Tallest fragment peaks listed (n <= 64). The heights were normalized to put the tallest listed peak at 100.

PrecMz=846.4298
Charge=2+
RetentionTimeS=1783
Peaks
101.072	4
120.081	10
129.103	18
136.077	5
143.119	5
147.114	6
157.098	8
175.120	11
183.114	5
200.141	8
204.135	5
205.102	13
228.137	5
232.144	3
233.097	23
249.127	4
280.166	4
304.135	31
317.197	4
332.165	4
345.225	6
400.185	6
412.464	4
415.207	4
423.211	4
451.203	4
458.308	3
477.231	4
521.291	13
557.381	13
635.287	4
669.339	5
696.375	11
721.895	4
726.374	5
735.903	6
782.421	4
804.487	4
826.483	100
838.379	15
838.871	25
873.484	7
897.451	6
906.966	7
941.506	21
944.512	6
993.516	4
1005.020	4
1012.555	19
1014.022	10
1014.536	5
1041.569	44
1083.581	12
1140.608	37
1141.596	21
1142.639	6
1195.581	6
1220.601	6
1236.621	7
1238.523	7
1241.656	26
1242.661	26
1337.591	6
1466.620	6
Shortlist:
* TMAFTGAADPGDVIAVR [very high, 99%]
PTMs: none | Molecular formula: C73H118N20O24S | Calculated monoisotopic mass: 1690.8349 Da | Precursor mass error: +6.0 ppm | Explained intensity: 51% | Bond coverage: 12 of 16 | Observed mass: 1690.845 Da | Stretches of unproven order: T1-M2, P10-D12, A15-V16
Fragment matches: 120.081 [immonium F] | 175.120 [y1] | 205.102 [a2] | 233.097 [b2] | 249.127 [internal FT] | 304.135 [b3] | 345.225 [y3] | 423.211 [a4] | 451.203 [b4] | 458.308 [y4] | 557.381 [y5] | 826.483 [y8] | 941.506 [y9] | 1012.555 [y10] | 1083.581 [y11] | 1140.608 [y12] | 1241.656 [y13] | 1242.661 [y13 isotope]
Likely also present: SMLTVHIDGKTTTIPAGGTILDAAR (3+), giving 317.197 [y3] | 332.165 [b3] | 669.339 [b6] | 873.484 [y9] | 897.451 [b8] | 1041.569 [y11]

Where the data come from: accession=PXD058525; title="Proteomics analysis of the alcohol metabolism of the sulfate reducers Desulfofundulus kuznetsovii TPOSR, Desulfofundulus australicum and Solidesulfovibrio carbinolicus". Proteolytic enzyme: trypsin. Instrument and fragmentation method: Orbitrap Exploris 480, HCD.